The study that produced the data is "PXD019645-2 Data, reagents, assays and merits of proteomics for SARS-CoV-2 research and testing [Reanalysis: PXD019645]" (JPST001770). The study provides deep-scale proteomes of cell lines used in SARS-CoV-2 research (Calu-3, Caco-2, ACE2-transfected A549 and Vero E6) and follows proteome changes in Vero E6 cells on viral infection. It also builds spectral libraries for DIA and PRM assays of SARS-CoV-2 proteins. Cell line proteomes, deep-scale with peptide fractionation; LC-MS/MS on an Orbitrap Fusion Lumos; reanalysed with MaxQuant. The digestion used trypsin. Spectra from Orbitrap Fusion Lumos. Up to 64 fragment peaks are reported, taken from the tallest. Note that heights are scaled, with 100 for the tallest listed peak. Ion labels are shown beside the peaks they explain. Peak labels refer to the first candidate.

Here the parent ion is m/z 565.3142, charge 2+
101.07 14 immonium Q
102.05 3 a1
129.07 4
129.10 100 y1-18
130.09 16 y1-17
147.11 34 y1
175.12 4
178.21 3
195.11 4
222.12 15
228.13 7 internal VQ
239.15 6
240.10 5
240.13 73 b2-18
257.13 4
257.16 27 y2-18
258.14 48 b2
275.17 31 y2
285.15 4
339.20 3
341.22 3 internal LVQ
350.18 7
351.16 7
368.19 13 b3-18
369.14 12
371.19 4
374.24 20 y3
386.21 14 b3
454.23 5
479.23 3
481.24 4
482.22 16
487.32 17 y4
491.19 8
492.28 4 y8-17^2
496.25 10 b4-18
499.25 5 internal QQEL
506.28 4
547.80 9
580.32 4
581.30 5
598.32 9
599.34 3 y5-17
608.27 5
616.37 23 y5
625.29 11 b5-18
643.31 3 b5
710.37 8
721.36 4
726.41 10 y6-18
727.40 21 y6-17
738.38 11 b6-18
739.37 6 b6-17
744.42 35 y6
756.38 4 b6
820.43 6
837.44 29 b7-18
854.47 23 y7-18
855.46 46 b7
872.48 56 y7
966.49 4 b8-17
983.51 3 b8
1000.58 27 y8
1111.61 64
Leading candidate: EKQQELVQK
Match probability: 99%
Elemental formula: C48H84N14O17 | Error: -0.0 ppm | Bond coverage: 8 of 8 | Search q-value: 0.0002 | Neutral mass: 1128.614 Da